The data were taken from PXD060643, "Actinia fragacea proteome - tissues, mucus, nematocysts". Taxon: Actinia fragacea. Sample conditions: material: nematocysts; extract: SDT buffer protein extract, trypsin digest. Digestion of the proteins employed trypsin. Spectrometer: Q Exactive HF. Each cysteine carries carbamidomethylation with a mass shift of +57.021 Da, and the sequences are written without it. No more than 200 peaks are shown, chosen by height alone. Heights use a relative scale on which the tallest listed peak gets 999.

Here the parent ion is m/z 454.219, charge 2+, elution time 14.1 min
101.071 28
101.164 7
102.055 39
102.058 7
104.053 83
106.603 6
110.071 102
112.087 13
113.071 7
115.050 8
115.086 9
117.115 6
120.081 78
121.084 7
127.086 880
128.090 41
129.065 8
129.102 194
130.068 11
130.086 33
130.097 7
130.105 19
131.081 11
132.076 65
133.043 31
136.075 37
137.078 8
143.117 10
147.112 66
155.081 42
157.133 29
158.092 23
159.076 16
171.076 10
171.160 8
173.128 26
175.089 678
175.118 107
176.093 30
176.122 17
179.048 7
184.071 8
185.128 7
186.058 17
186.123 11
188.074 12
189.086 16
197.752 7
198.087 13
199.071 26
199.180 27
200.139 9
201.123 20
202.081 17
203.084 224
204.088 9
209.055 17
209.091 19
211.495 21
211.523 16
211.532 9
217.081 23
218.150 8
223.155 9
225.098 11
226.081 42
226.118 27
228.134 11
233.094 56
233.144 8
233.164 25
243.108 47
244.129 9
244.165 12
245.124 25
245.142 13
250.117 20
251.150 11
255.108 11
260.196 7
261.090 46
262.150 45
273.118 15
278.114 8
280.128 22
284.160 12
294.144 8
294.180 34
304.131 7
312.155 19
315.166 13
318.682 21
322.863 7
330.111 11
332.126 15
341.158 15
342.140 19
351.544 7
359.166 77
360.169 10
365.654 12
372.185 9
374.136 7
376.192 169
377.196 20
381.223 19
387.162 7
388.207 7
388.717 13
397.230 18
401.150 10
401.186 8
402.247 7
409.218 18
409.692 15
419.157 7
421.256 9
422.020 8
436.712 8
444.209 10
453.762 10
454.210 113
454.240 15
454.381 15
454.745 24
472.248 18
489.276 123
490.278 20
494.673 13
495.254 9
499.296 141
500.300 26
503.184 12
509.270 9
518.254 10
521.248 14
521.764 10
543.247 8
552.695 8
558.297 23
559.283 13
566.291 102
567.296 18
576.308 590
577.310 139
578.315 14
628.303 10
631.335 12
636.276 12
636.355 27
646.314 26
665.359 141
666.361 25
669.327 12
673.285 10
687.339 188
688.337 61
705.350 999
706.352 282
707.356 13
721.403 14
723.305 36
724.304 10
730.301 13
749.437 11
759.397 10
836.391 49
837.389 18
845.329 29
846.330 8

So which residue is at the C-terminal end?
Residue: arginine (R).

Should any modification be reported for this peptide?
No modifications to list.

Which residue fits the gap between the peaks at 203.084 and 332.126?
The residue mass of glutamate (E) is 129.043, which matches the gap of 129.042.

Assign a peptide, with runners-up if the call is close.
AMESINSR
Conf.: 99%

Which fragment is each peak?
102.055 (imm E), 104.053 (imm M), 112.087 (imm R-17), 158.092 (y1-17), 173.128 (int. SI-28), 175.089 (a2), 175.118 (y1), 176.093 (a2 iso1), 176.122 (y1 iso1), 184.071 (int. NS-18), 189.086 (int. ES-28), 199.071 (int. ES-18), 200.139 (int. IN-28), 201.123 (int. SI), 202.081 (int. NS), 203.084 (b2), 204.088 (b2 iso1), 217.081 (int. ES), 228.134 (int. IN), 233.094 (int. ME-28), 245.124 (y2-17), 245.142 (y4^2+), 261.090 (int. ME), 262.150 (y2), 304.131 (a3), 315.166 (int. SIN), 332.126 (b3), 359.166 (y3-17), 360.169 (y3-17 iso1), 376.192 (y3), 377.196 (y3 iso1), 401.150 (b4-18), 409.692 (y7-18^2+), 419.157 (b4), 444.209 (int. ESIN), 472.248 (y4-17), 489.276 (y4), 490.278 (y4 iso1), 558.297 (y5-18), 559.283 (y5-17), 576.308 (y5), 577.310 (y5 iso1), 578.315 (y5 iso2), 687.339 (y6-18), 688.337 (y6-18 iso1), 705.350 (y6), 706.352 (y6 iso1), 707.356 (y6 iso2), 836.391 (y7), 837.389 (y7 iso1)

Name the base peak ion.
The ion observed at m/z 705.350 is y6. It represents the last 6 residues (ESINSR), charge 1+.

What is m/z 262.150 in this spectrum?
Ion: y2. m/z: 262.150. Corresponds to the last 2 residues (SR), charge 1+.

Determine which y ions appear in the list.
y1, y2, y3, y4, y5, y6 and y7.

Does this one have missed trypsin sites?
Zero missed sites.